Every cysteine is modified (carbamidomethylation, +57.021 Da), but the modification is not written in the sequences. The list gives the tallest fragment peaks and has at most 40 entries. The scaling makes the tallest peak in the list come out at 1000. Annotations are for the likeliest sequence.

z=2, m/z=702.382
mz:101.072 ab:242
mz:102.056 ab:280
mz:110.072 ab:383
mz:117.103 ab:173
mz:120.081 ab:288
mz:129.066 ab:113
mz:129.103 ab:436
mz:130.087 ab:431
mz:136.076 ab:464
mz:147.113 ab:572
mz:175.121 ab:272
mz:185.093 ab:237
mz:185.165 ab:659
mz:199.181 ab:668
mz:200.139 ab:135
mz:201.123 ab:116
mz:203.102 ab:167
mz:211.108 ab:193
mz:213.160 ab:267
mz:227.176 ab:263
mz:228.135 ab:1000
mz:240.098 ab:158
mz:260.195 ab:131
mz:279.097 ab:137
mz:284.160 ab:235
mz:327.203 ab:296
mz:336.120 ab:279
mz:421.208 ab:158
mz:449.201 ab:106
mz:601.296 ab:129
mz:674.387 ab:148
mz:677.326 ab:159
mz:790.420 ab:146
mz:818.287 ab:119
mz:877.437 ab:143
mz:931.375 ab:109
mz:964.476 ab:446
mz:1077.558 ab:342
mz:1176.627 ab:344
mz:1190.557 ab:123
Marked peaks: {"imm Q": 101.072, "imm E": 102.056, "y1": 175.121, "a2": 200.139, "b2-NH3": 211.108, "b2": 228.135, "b3": 327.203, "y6": 677.326, "y7": 790.420, "y8": 877.437, "y9": 964.476, "y10": 1077.558, "y11": 1176.627}
ID: VQVLSSLSTEQGR
Match confidence: 0.99
PTMs: none | Monoisotopic mass: 1402.7416 Da | Protein match: 26S proteasome non-ATPase regulatory subunit 4 (rpn-10, O61742) | Protein positions: 58-70 | Observed mass: 1402.749 Da | Termini: one end was not made by the enzyme | Order not fixed by the main ion series: V1-Q2, S8-G12

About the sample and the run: Organisms in this study: Caenorhabditis elegans and Homo sapiens. Protein cleavage by trypsin. Mass spectrometer: Q Exactive HF. Fragmentation method: HCD.